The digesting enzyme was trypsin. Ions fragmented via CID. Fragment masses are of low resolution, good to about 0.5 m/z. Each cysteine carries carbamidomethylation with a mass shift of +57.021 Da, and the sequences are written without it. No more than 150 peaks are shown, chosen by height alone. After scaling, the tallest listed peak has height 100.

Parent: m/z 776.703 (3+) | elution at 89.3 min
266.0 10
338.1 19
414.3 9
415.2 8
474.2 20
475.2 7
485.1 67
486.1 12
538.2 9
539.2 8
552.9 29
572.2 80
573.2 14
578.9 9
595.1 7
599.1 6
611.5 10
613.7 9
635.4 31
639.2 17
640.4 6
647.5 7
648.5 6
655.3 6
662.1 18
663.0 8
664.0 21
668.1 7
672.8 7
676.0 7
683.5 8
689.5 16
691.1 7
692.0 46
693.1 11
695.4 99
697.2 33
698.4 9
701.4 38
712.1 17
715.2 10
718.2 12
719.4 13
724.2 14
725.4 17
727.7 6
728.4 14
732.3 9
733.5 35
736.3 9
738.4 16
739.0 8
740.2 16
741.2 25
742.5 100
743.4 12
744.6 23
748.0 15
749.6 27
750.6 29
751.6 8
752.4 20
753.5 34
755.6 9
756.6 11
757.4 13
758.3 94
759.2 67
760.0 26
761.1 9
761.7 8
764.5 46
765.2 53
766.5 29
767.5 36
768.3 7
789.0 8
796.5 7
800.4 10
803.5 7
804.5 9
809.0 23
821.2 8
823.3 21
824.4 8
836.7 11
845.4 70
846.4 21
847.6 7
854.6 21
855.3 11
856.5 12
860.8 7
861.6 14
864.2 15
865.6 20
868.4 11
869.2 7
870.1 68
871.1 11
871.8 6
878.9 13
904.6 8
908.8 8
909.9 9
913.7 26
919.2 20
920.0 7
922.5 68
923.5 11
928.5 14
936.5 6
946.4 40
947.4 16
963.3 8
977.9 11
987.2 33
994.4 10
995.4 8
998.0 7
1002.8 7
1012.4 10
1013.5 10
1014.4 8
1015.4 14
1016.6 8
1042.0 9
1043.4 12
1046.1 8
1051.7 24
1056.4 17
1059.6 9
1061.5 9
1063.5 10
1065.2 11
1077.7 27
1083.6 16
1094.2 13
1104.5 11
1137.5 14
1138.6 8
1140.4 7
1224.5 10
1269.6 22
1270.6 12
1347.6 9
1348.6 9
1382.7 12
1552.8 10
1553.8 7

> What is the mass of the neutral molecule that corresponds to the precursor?
The expression (m/z − 1.00728) × 3 evaluates to 2327.087 Da.

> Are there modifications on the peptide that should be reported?
No modifications to list.

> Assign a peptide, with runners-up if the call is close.
EPPPAPFFEAGELTSWSFYR, firm, 99%

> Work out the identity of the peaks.
742.5 -> b14++, 758.3 -> y5, 572.2 -> y4, 845.4 -> y6, 922.5 -> b17++, 870.1 -> b16-H2O++ or y14++, 485.1 -> y3, 692.0 -> b13++, 946.4 -> y7, 733.5 -> b14-H2O++, 987.2 -> b18-H2O++, 635.4 -> b12++, 1077.7 -> b19++, 1051.7 -> y18++, 1269.6 -> b12, 846.4 -> y6 isotope, 919.2 -> y15++, 338.1 -> y2, 947.4 -> y7 isotope, 573.2 -> y4 isotope, 878.9 -> b16++, 1270.6 -> b12 isotope, 1382.7 -> b13, 486.1 -> y3 isotope, 1012.4 -> b9, 736.3 -> b7, 1059.6 -> y8, 1002.8 -> y17++, 1140.4 -> b11